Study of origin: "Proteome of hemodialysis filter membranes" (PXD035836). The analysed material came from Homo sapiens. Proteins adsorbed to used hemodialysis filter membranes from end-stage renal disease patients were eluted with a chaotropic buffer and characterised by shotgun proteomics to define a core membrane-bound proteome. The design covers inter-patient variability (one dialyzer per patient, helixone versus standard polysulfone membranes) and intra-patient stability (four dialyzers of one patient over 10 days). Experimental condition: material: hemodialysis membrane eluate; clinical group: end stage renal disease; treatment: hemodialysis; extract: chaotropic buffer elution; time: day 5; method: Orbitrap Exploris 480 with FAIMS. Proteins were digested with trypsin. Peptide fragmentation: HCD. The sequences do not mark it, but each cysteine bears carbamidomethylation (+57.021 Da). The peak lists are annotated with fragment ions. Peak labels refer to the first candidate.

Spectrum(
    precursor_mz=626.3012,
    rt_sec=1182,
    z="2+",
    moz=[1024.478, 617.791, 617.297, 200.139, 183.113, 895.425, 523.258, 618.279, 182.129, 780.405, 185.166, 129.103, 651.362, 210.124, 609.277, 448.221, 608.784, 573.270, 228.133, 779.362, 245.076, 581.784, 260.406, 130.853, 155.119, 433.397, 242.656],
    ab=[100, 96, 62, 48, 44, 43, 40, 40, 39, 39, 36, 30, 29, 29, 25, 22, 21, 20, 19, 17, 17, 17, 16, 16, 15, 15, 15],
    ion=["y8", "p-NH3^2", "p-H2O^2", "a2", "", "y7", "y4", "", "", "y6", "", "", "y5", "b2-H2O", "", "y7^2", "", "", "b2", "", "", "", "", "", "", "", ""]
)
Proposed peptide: QVEDEKNSFR, confident, 99%
Elemental formula: C52H82N16O20
Calculated monoisotopic mass: 1250.5891 Da
Mass error: -1.0 ppm
Intensity explained: 58%
Backbone bonds with an ion: 5 of 9
Protein: Myosin-9 (MYH9, P35579)
Protein's organism: Homo sapiens
Residues whose order the peaks leave open: Q1-V2, N7-R10